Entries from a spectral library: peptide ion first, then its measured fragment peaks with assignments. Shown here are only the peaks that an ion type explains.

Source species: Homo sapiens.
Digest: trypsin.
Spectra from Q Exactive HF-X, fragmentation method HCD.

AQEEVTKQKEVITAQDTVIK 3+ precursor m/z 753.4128
| 183.076 | 46 | <b2-NH3>
| 200.102 | 100 | <b2>
| 260.196 | 23 | <y2>
| 329.145 | 20 | <b3>
| 586.304 | 20 | <b10 2+>
| 635.828 | 21 | <b11 2+>
| 703.396 | 17 | <y6>
| 774.427 | 36 | <y7>
| 851.480 | 29 | <y15 2+>
| 875.481 | 83 | <y8>
| 988.570 | 24 | <y9>
| 1000.006 | 27 | <b18 2+>
| 1030.069 | 45 | <y18 2+>
| 1087.620 | 20 | <y10>
| 1216.656 | 17 | <y11>
Match confidence: secure

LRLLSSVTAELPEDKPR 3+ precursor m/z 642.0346
| 175.119 | 23 | <y1>
| 272.169 | 10 | <y2>
| 371.199 | 65 | <y6 2+>
| 400.266 | 21 | <y3>
| 426.769 | 15 | <b8-H2O 2+>
| 427.258 | 9 | <b8-NH3 2+>
| 515.288 | 9 | <y4>
| 741.387 | 100 | <y6>
| 769.498 | 15 | <b7>
| 941.586 | 13 | <b9>
| 983.502 | 10 | <y8>
| 1054.535 | 9 | <y9>
| 1070.619 | 41 | <b10>
| 1183.682 | 10 | <b11>
Match confidence: secure

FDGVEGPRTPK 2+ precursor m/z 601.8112
| 84.045 | 11 | <Imm-E-H2O>
| 84.081 | 28 | <Imm-K-NH3>
| 102.055 | 15 | <Imm-E>
| 112.087 | 18 | <Imm-R-NH3>
| 120.081 | 49 | <Imm-F>
| 129.102 | 100 | <y1-H2O>
| 130.086 | 10 | <y1-NH3>
| 147.113 | 33 | <y1>
| 235.107 | 14 | <a2>
| 244.163 | 14 | <y2>
| 263.100 | 16 | <b2>
| 320.124 | 29 | <b3>
| 470.765 | 34 | <y9 2+>
| 592.796 | 13 | <prec-H2O 2+>
| 593.299 | 14 | <prec-NH3 2+>
| 655.390 | 26 | <y6>
| 784.431 | 29 | <y7>
| 940.512 | 16 | <y9>
| 1055.534 | 10 | <y10>
Match confidence: secure